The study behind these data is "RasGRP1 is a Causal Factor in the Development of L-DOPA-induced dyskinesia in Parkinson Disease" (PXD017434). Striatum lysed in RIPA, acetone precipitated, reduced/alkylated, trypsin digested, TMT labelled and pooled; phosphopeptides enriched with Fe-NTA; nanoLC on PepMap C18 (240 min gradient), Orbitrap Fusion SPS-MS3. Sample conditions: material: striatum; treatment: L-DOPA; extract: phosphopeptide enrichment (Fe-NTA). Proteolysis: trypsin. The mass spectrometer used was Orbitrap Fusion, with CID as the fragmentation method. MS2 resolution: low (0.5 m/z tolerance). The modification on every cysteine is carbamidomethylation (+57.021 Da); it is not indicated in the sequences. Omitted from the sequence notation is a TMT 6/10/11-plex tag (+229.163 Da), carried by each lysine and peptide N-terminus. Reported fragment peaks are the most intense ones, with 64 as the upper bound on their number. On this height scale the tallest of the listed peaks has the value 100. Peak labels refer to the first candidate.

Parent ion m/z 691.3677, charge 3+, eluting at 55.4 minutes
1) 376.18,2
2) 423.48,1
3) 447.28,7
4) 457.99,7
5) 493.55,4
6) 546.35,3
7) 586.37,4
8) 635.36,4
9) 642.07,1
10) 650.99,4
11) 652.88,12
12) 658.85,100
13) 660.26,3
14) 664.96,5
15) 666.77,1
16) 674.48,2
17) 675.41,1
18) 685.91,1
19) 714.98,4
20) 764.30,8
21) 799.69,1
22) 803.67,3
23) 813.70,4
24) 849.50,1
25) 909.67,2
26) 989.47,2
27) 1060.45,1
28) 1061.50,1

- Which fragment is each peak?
  376.18 [y1+], 447.28 [y2+], 546.35 [y3+], 674.48 [y4+], 803.67 [y5+], 989.47 [y7+], 635.36 [b7++], 813.70 [b10++], 493.55 [b5-H3PO4++], 586.37 [b7-H3PO4++], 650.99 [b8-H3PO4++], 714.98 [b9-H3PO4++], 764.30 [b10-H3PO4++ or b9++], 658.85 [prec-H3PO4+++], 675.41 [y4+ isotope]

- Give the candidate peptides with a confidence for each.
  1. KEES[Phospho]AGEEQVAK | high, 99%